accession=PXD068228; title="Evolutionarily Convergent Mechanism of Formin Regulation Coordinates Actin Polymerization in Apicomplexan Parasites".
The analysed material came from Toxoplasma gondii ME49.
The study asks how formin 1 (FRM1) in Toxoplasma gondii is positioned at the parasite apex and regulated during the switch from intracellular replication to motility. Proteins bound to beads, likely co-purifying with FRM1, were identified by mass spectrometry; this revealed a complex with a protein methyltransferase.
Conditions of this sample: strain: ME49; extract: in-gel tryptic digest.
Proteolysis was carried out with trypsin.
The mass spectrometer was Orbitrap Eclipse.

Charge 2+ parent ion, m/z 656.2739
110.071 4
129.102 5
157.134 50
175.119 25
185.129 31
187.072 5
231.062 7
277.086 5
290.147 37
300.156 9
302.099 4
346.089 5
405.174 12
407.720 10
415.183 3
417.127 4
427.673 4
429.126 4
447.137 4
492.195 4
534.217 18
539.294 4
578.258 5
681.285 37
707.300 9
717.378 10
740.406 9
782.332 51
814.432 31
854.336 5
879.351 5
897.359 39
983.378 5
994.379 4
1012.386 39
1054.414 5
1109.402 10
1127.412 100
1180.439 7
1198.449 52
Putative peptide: LADDDTFEDDR - 99%
Modifications: none | Precursor mass error: +5.3 ppm | Explained intensity: 82% | Cleavages seen: 10 of 10 | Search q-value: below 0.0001 | Protein: Rhoptry protein ROP15 (ROP15, S8GHP7) | Residues: 277-287 | Species: Toxoplasma gondii | Residues the ladder does not order: none
Fragment ions: 175.119 is y1 | 290.147 is y2 | 405.174 is y3 | 534.217 is y4 | 681.285 is y5 | 782.332 is y6 | 897.359 is y7 | 1012.386 is y8 | 1127.412 is y9 | 1198.449 is y10 | 185.129 is b2 | 300.156 is b3 | 415.183 is b4 | 879.351 is y7-H2O | 994.379 is y8-H2O | 1109.402 is y9-H2O | 1180.439 is y10-H2O | 157.134 is a2 | 187.072 is int AD | 231.062 is int DD | 302.099 is int ADD | 346.089 is int DDD | 417.127 is int ADDD | 447.137 is int DDDT